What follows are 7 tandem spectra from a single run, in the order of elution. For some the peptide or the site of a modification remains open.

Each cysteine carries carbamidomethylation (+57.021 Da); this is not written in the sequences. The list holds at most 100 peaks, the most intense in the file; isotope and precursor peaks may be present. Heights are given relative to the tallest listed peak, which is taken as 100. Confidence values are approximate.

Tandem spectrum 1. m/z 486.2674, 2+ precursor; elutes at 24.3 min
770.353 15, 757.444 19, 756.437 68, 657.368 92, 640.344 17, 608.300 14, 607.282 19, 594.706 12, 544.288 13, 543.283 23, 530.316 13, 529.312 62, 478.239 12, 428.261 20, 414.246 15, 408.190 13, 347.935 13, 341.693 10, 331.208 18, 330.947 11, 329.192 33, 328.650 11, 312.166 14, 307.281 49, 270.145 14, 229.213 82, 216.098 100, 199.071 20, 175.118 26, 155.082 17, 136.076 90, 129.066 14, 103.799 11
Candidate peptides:
1. TNVQTVGPR | 99%
Annotated peaks: 155.082 [int(GP)] | 175.118 [y1] | 199.071 [b2-17] | 216.098 [b2] | 312.166 [y3-17] | 329.192 [y3] | 428.261 [y4] | 529.312 [y5] | 530.316 [y5 M+1] | 640.344 [y6-17] | 657.368 [y6] | 756.437 [y7] | 757.444 [y7 M+1]

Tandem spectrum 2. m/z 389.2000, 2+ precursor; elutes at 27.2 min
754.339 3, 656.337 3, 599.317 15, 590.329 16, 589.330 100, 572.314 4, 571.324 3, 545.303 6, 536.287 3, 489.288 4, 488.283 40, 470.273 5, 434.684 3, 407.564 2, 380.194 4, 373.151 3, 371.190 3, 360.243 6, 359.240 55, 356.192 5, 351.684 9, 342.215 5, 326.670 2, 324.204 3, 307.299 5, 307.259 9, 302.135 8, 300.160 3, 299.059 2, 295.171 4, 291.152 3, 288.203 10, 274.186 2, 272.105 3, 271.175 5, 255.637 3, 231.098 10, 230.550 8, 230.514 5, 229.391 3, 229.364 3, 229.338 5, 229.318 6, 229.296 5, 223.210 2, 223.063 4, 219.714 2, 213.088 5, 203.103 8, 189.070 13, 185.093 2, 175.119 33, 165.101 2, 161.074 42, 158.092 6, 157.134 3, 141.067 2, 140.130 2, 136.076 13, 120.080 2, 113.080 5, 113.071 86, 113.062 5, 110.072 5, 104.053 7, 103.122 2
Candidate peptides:
1. GMTEALR | 99%
Annotated peaks: 104.053 [immonium M] | 158.092 [y1-17] | 161.074 [a2] | 175.119 [y1] | 189.070 [b2] | 203.103 [int(TE-28)] | 213.088 [int(TE-18)] | 231.098 [int(TE)] | 271.175 [y2-17] | 272.105 [b3-18] | 288.203 [y2] | 295.171 [y5(2+)] | 302.135 [int(TEA)] | 342.215 [y3-17] | 351.684 [y6-18(2+)] | 359.240 [y3] | 360.243 [y3 M+1] | 380.194 [p-18(2+)] | 470.273 [y4-18] | 488.283 [y4] | 489.288 [y4 M+1] | 571.324 [y5-18] | 589.330 [y5] | 590.329 [y5 M+1]

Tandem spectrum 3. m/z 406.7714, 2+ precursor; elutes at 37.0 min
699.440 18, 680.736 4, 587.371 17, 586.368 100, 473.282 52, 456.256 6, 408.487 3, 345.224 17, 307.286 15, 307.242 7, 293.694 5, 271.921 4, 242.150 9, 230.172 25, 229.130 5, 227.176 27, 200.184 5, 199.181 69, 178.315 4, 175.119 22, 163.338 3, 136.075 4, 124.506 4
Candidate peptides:
1. LLIQVAR | 99%
Annotated peaks: 175.119 [y1] | 199.181 [a2] | 200.184 [a2 M+1] | 227.176 [b2] | 229.130 [y2-17] | 242.150 [int(IQ)] | 345.224 [y3] | 456.256 [y4-17] | 473.282 [y4] | 586.368 [y5] | 587.371 [y5 M+1]

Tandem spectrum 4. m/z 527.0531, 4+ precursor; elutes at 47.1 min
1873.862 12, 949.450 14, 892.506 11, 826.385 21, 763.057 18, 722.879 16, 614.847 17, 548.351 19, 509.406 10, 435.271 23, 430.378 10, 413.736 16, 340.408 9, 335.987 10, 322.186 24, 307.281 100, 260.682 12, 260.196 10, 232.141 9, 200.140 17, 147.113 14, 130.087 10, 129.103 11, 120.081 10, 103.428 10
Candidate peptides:
1. IAHLILTDQELRQQWLK | 90%
Annotated peaks: 129.103 [y1-18] | 130.087 [y1-17] | 147.113 [y1] | 260.196 [y2] | 322.186 [b3] | 435.271 [b4] | 548.351 [b5] | 614.847 [y9(2+)] | 722.879 [y11(2+)] | 892.506 [y14(2+)]

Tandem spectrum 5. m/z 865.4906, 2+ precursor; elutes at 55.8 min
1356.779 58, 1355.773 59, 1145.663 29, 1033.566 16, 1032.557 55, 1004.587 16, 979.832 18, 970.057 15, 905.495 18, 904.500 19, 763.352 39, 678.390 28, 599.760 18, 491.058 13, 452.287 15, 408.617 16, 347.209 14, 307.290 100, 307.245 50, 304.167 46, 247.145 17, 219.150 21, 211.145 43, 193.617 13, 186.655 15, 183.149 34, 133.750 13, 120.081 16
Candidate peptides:
1. VFGAPLIQNQVIQFR | 90%
Annotated peaks: 120.081 [immonium F] | 183.149 [int(PL-28)] | 211.145 [int(PL)] | 219.150 [a2] | 247.145 [b2] | 304.167 [b3] | 452.287 [int(PLIQ)] | 678.390 [y11(2+)] | 904.500 [y7] | 1032.557 [y8] | 1033.566 [y8 M+1] | 1145.663 [y9] | 1355.773 [y11] | 1356.779 [y11 M+1]

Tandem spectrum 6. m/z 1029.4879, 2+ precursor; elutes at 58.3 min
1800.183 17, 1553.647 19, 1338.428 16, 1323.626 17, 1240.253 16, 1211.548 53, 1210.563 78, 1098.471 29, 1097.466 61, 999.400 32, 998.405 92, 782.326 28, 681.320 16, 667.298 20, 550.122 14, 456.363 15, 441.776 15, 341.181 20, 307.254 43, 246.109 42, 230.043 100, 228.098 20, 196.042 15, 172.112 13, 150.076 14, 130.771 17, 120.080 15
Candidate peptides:
1. SGTIFDNILVTDDEEYAR | 90%
Annotated peaks: 120.080 [immonium F] | 228.098 [b3-18] | 246.109 [b3] | 341.181 [b4-18] | 667.298 [y5] | 782.326 [y6] | 998.405 [y8] | 999.400 [y8 M+1] | 1097.466 [y9] | 1098.471 [y9 M+1] | 1210.563 [y10] | 1323.626 [y11]

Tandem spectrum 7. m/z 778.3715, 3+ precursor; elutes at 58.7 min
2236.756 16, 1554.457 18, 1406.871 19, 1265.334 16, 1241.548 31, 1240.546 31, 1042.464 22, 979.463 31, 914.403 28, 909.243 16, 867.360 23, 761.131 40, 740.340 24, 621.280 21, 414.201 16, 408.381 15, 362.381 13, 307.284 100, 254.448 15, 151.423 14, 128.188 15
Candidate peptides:
1. LAM[Oxidation]QEFMILPTGASSFSEAMR | 45%
2. LAMQEFM[Oxidation]ILPTGASSFSEAMR | 45%
The fragments leave the site open.
Annotated peaks (first sequence): 740.340 [y6] | 867.360 [b7] | 914.403 [y8] | 1042.464 [y10] | 1240.546 [y12] | 1241.548 [y12 M+1]

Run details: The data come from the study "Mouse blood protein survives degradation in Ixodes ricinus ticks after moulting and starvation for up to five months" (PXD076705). Taxonomy: Ixodes ricinus. The study asks whether mouse blood proteins taken up by Ixodes ricinus larvae persist through moulting into nymphs and during later starvation, which is relevant to alpha-Gal sensitisation by ticks. Larvae were fed on mice and moulted into nymphs, and pooled nymphs were analysed at 0, 10 and 20 weeks of starvation. Unfed larvae served as the negative control. Sample details: material: whole tick protein extract (pooled ticks). Protein digestion was performed with trypsin. Setup: Q Exactive HF, HCD.